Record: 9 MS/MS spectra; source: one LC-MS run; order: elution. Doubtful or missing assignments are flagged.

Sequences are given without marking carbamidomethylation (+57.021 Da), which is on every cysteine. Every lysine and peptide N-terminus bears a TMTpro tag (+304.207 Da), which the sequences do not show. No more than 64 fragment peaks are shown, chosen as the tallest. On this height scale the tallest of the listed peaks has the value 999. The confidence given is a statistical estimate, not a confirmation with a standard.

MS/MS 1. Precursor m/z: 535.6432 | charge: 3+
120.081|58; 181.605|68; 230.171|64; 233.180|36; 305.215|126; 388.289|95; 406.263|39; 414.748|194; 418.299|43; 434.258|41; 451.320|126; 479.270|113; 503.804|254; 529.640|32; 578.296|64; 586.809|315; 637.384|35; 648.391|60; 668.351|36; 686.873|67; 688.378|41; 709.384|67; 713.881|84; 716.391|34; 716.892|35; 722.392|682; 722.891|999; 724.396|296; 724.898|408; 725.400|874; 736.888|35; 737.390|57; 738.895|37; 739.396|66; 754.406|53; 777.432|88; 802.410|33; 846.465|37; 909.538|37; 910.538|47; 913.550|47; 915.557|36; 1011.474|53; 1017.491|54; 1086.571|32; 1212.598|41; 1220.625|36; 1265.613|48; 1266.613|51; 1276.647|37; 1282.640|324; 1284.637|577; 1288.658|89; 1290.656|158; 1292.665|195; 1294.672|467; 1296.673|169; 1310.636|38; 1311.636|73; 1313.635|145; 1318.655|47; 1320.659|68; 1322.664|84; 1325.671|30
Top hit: no peptide assigned

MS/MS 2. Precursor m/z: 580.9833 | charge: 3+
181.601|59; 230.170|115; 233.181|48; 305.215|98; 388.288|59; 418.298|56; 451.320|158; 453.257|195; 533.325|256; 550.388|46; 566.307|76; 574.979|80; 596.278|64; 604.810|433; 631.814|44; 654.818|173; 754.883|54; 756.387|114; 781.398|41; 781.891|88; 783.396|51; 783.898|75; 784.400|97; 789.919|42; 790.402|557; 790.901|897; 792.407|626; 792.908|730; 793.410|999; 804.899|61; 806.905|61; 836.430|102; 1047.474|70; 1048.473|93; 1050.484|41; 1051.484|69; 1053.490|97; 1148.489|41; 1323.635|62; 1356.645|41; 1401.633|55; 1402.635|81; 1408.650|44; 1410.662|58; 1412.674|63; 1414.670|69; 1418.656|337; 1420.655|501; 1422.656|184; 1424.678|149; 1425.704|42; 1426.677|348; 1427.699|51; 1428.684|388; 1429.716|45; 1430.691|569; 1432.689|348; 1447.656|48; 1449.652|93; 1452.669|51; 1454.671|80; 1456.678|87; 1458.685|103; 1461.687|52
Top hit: not identified

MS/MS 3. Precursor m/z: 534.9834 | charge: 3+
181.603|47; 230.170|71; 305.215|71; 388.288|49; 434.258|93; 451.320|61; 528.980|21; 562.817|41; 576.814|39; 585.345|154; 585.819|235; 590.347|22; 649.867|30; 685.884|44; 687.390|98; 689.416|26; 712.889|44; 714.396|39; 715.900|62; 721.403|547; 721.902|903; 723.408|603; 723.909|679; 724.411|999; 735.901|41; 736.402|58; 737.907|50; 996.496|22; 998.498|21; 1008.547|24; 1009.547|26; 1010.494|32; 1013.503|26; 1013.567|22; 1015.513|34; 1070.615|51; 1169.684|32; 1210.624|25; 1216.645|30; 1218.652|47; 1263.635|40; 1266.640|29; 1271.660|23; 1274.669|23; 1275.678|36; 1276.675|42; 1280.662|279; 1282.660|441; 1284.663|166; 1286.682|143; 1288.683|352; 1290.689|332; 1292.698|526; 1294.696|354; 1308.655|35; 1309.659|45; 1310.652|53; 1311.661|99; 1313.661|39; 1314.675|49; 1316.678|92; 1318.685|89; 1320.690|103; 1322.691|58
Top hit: unknown

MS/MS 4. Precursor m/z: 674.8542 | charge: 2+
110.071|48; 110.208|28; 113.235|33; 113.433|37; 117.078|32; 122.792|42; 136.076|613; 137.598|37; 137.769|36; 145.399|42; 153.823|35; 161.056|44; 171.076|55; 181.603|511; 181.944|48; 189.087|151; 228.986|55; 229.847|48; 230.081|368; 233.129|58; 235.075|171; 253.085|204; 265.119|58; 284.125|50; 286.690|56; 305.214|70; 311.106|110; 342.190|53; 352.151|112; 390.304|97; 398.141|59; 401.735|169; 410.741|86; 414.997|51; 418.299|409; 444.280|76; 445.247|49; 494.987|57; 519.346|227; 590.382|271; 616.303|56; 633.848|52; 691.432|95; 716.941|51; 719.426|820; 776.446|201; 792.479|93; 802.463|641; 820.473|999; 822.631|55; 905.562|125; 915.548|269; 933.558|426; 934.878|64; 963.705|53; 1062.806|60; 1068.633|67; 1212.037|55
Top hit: ITAETLYM[Oxidation]S (99%)
Precursor mass error: +1.6 ppm
Intensity explained: 67%
From protein: Extended synaptotagmin-1 (Esyt1, Q3U7R1)
Residues: 105-113
Peptide ends: one end was not made by the enzyme
Peak assignments: 253.085: y2+; 418.299: b1+; 519.346: b2+; 590.382: b3+; 719.426: b4+; 820.473: b5+; 933.558: b6+; 189.087: y2-CH4SO+; 235.075: y2-H2O+; 352.151: y3-CH4SO+; 398.141: y3-H2O+; 802.463: b5-H2O+; 915.548: b6-H2O+; 390.304: a1+; 691.432: a4+; 792.479: a5+; 905.562: a6+; 311.106: internal YM[Oxidation]; 136.076: imm(Y); 305.214: whole tag

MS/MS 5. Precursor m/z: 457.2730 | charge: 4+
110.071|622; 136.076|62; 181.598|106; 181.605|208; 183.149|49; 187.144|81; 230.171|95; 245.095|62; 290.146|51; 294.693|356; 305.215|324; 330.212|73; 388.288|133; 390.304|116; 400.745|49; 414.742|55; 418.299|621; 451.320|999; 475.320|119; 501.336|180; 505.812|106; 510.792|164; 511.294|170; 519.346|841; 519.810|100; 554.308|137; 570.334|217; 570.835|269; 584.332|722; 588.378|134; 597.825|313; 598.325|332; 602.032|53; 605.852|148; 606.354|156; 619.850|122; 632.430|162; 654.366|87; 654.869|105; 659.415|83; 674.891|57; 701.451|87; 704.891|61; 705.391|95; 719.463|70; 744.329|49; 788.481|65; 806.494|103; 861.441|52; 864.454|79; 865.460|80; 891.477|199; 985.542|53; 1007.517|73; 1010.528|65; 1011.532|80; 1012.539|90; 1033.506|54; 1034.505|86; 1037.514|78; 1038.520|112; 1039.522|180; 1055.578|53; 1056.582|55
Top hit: LTISSPLEAHK and a sodium ion in place of a proton (+21.982 Da), position not fixed by the fragments (90%)
From protein: Splicing factor 3B subunit 3 (Sf3b3, Q921M3)
Residues: 152-162
Peak assignments: 451.320: y1+; 588.378: y2+; 294.693: y2++; 659.415: y3+; 330.212: y3++; 510.792: y6++; 554.308: y7++; 597.825: y8++; 654.366: y9++; 704.891: y10++; 418.299: b1+; 519.346: b2+; 632.430: b3+; 719.463: b4+; 806.494: b5+; 501.336: b2-H2O+; 701.451: b4-H2O+; 788.481: b5-H2O+; 390.304: a1+; 110.071: imm(H); 305.215: whole tag; 511.294: y6++ isotope; 598.325: y8++ isotope; 654.869: y9++ isotope; 705.391: y10++ isotope

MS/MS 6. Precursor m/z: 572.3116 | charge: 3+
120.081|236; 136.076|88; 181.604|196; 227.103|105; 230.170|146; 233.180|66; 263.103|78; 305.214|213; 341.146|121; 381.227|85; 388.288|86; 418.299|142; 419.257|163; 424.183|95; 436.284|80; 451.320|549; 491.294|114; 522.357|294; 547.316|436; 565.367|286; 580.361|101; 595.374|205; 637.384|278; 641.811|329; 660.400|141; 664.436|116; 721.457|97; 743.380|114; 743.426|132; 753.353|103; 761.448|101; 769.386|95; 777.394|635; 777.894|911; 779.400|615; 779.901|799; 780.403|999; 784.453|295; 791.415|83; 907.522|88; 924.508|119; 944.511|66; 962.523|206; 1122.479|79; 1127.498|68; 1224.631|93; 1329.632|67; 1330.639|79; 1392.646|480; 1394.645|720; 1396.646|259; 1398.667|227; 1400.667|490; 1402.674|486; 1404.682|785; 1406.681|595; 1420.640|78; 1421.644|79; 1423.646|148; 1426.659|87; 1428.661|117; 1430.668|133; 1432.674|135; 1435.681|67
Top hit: unidentified

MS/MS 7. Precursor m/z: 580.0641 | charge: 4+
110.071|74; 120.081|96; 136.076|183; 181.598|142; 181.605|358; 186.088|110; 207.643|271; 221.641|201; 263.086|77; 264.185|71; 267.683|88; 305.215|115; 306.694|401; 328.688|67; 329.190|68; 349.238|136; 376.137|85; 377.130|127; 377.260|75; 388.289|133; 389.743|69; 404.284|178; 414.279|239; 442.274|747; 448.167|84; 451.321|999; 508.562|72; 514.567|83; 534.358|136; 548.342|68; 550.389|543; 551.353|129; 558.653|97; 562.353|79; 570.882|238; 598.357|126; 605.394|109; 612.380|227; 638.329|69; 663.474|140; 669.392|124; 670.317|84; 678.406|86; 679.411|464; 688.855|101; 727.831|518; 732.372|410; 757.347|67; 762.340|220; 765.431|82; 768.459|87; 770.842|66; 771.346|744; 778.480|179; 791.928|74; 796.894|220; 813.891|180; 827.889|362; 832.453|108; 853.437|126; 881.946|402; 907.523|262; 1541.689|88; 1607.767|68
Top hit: HLGLESTCDDSIIVK with a sodium ion in place of a proton (+21.982 Da); the site is not settled (90%)
From protein: Hexokinase-2 (Hk2, O08528)
Residues: 806-820
Peak assignments: 451.321: y1+; 550.389: y2+; 663.474: y3+; 638.329: y8++; 688.855: y9++; 732.372: y10++; 796.894: y11++; 853.437: y12++; 881.946: y13++; 442.274: b1+; 221.641: b1++; 612.380: b3+; 306.694: b3++; 670.317: b9++; 727.831: b10++; 1541.689: b11+; 771.346: b11++; 827.889: b12++; 762.340: b11-H2O++; 414.279: a1+; 110.071: imm(H); 305.215: whole tag

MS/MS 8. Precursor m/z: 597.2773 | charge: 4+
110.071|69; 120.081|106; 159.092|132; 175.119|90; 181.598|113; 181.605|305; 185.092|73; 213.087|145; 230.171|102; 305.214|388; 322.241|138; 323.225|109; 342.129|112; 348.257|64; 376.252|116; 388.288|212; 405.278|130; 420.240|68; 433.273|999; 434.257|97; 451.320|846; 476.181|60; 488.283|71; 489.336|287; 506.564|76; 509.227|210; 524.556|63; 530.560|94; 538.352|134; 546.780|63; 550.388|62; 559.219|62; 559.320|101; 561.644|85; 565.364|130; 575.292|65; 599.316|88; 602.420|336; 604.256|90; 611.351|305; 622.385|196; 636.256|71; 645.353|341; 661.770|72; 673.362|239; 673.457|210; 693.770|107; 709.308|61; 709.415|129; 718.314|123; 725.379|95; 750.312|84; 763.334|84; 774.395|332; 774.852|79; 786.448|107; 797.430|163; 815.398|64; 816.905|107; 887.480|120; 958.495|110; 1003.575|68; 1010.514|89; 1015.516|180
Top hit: QPDELLDSM[Oxidation]SDWCK with a calcium ion in place of two protons (+37.947 Da) (unlocalised) (90%)
From protein: Oligoribonuclease, mitochondrial (Rexo2, Q9D8S4)
Residues: 85-98
Peak assignments: 451.320: y1+; 611.351: y2+; 797.430: y3+; 636.256: y7++; 693.770: y8++; 750.312: y9++; 433.273: b1+; 645.353: b3+; 774.395: b4+; 887.480: b5+; 604.256: y7-CH4SO++; 661.770: y8-CH4SO++; 718.314: y9-CH4SO++; 405.278: a1+; 342.129: internal PDE; 159.092: imm(W); 305.214: whole tag

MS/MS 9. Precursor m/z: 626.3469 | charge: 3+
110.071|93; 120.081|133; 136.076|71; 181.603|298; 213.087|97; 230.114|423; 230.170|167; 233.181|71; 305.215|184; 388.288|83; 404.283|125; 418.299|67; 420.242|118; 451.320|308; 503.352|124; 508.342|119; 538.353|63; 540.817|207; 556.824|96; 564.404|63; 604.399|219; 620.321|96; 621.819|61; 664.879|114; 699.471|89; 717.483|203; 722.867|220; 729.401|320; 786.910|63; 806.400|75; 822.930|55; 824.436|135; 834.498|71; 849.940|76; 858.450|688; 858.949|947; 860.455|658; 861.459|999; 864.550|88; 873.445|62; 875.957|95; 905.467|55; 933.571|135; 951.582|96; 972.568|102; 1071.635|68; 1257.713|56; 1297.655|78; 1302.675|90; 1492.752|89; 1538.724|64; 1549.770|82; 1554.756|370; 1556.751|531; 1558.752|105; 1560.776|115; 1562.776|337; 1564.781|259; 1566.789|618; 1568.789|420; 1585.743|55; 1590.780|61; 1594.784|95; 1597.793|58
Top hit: DEAWVLETVGK with a sodium ion in place of a proton (+21.982 Da) (unlocalised) (40%); none of these (60%)
Peak assignments: 451.320: y1+; 508.342: y2+; 972.568: y6+; 1071.635: y7+; 1257.713: y8+; 664.879: y9++; 729.401: y10++; 420.242: b1+; 620.321: b3+; 806.400: b4+; 905.467: b5+; 305.215: whole tag

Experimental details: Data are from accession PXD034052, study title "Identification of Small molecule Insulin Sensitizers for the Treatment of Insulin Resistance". The material is from Mus musculus. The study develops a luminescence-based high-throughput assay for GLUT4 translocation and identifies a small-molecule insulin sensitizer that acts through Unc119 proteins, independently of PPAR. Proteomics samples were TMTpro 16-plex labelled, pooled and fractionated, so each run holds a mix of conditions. Experimental condition: multiplex: pooled TMTpro-16plex channels of mixed experimental conditions. The protein sample was treated with trypsin for digestion. The instrument was Orbitrap Eclipse, and the fragmentation method was HCD.